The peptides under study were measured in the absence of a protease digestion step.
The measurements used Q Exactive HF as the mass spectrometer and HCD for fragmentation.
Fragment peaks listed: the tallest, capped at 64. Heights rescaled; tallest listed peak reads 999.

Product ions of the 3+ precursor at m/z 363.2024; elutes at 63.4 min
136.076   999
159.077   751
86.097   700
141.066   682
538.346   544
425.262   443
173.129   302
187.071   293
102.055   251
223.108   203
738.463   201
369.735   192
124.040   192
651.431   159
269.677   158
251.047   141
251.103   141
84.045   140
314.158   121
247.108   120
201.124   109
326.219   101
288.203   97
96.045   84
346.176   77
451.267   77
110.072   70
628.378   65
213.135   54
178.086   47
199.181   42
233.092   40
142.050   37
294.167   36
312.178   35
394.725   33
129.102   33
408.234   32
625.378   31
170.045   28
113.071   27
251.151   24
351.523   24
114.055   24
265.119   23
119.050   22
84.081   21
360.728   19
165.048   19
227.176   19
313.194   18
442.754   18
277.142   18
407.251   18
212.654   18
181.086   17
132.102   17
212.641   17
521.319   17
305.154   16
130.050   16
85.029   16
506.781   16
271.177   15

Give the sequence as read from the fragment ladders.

The 3+ precursor ion, m/z 363.2024, has neutral mass 1086.585 Da.

The y series goes from the C-terminus, and its starting value is water plus a proton (19.018):
y1 132.102: +113.084 = L/I
y2 288.203: +156.101 = R
y3 425.262: +137.059 = H
y4 538.346: +113.084 = L/I
y5 651.431: +113.085 = L/I
y6 738.463: +87.032 = S
From the final y ion to the whole peptide (MH+): 349.13 = a gap consistent with W + Y

What the steps support is [349.13 Da]SLLHRL; they leave the rest open. Leu and Ile weigh the same, so both are written L.

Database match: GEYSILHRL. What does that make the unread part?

349.13 Da is GEY, whose residues add up to 349.127.
The peptide's calculated mass is 1086.582 Da.

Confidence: 0.99
Interpreted peaks: {"imm(E-H2O)": 84.05, "imm(L/I)": 86.10, "imm(E)": 102.06, "imm(H)": 110.07, "y1": 132.10, "imm(Y)": 136.08, "a2": 159.08, "internal SI-CO": 173.13, "b2": 187.07, "internal IL-CO": 199.18, "internal SI": 201.12, "y3^2": 213.14, "internal YS-CO": 223.11, "internal IL": 227.18, "internal YS-H2O": 233.09, "internal YS": 251.10, "internal LH": 251.15, "y4^2": 269.68, "y2-NH3": 271.18, "y2": 288.20, "internal HR": 294.17, "y5^2": 326.22, "y6-H2O^2": 360.73, "y6^2": 369.74, "y3-H2O": 407.25, "y3-NH3": 408.23, "y3": 425.26, "y7-NH3^2": 442.75, "y7^2": 451.27, "y8-H2O^2": 506.78, "y4-NH3": 521.32, "y4": 538.35, "y5": 651.43, "y6": 738.46}